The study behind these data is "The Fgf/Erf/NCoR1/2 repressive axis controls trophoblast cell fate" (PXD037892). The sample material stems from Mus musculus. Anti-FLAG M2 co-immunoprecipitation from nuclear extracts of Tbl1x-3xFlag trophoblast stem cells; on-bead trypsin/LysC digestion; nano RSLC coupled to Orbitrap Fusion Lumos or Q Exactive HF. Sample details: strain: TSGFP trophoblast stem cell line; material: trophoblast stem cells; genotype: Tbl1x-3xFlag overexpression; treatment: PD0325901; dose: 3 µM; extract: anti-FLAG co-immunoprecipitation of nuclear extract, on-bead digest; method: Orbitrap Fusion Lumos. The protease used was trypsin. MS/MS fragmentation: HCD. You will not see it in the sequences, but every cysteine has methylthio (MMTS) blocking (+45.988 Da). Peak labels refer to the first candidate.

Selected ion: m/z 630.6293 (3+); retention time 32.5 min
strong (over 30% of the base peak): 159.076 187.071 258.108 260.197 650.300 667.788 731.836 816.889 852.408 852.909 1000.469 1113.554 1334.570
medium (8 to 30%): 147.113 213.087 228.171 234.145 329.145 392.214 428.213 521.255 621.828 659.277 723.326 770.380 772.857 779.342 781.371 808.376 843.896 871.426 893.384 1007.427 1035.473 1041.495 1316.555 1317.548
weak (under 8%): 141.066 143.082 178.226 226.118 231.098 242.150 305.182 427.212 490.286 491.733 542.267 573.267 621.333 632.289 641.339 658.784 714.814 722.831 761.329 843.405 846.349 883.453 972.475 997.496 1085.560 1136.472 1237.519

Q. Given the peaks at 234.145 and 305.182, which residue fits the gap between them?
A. The gap comes to 71.037. The residue that fits is alanine (A), residue mass 71.037.

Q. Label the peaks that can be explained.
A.
ion	m/z
internal-AA	143.082
y1	147.113
a2	159.076
b2	187.071
internal-TE-H2O	213.087
internal-VK	228.171
internal-TE	231.098
y2	234.145
internal-AAV	242.150
b3	258.108
y3	305.182
b4	329.145
y4	392.214
b5	428.213
y5	521.255
y6-H2O	632.289
y6	650.300
y12-H2O^2+	658.784
y12-NH3^2+	659.277
y12^2+	667.788
y13-H2O^2+	722.831
y13-NH3^2+	723.326
y13^2+	731.836
y7-H2O	761.329
y14-NH3^2+	772.857
y7	779.342
y14^2+	781.371
y15-NH3^2+	808.376
y15^2+	816.889
y16-H2O^2+	843.405
y16-NH3^2+	843.896
y16^2+	852.408
y16^2+ 13C	852.909
b9	883.453
y8	893.384
b10	997.496
y9	1007.427
y10	1136.472
y11	1237.519
y12-H2O	1316.555
y12-NH3	1317.548
y12	1334.570

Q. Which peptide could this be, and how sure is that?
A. DAAAVKPTENNEEESASK
Conf.: 0.99

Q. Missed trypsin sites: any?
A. No missed cleavages.

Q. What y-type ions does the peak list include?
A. y1, y2, y3, y4, y5, y6, y7, y8, y9, y10, y11, y12, y13, y14, y15 and y16.